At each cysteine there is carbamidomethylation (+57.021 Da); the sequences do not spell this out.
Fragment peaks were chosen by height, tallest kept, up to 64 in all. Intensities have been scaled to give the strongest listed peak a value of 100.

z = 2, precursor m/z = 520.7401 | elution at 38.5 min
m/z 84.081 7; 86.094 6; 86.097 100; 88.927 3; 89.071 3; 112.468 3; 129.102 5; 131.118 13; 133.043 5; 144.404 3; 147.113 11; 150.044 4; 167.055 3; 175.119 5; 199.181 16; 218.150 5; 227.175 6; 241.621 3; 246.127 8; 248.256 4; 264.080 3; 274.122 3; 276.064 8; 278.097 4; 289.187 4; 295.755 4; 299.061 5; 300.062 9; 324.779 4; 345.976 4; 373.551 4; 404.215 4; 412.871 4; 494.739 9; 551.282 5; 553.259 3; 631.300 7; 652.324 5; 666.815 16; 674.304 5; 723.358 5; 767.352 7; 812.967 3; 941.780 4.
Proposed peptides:
#1 ICDFTDAAK [0.98]
PTMs: only the fixed ones
Mass error: +1.2 ppm
Intensity explained: 50%
Bonds covered: 6 of 8
From protein: Peroxisomal multifunctional enzyme type 2 (HSD17B4, A0A671UV56)
Residues: 274-282
Order taken from the database: I1-C2, F4-T5
Explained peaks:
- immonium L/I, 86.097
- y1+, 147.113
- CD internal, 276.064
- a2+, 246.127
- y7+, 767.352
- immonium K-NH3, 84.081
- y1-H2O+, 129.102
- immonium C(cam), 133.043
- y2+, 218.150
- y6+, 652.324
- y4+, 404.215
- y3+, 289.187
- b2+, 274.122

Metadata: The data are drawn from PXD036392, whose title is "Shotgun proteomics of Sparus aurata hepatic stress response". The sample originates from Sparus aurata. Sample details: material: liver; trial: net handling; time: 45 days. The peptides result from digestion with trypsin. Run on Q Exactive.